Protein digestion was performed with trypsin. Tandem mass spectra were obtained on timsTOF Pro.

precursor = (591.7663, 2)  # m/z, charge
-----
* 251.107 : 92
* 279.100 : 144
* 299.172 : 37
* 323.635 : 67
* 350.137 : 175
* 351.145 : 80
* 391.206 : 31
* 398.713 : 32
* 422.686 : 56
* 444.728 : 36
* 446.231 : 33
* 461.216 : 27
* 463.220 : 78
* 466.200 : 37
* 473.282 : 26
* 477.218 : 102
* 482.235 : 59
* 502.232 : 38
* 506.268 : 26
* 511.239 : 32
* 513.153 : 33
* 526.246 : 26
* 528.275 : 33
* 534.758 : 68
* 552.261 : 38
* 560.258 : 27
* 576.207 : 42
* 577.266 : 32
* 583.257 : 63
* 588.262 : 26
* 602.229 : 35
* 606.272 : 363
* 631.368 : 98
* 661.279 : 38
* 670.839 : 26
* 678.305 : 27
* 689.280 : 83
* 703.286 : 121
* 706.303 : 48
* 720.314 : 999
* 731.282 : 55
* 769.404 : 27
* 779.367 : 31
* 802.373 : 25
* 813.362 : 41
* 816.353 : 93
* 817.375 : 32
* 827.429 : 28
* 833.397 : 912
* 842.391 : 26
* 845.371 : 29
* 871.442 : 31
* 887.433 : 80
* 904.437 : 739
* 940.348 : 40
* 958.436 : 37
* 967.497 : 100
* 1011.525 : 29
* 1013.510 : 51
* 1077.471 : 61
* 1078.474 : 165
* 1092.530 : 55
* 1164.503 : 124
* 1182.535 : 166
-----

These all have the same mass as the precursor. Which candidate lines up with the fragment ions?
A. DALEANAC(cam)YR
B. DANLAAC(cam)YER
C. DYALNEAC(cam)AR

(C)
The matched b and y ions number 0 for A, 0 for B and 9 for C.

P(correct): 0.99
Interpreted peaks:
251.107 → a2
279.100 → b2
299.172 → int ALN
350.137 → b3
463.220 → b4
577.266 → b5
583.257 → parent-NH3²⁺
588.262 → y5-H2O
606.272 → y5
689.280 → b6-NH3
703.286 → y6-NH3
706.303 → b6
720.314 → y6
833.397 → y7
904.437 → y8
1182.535 → parent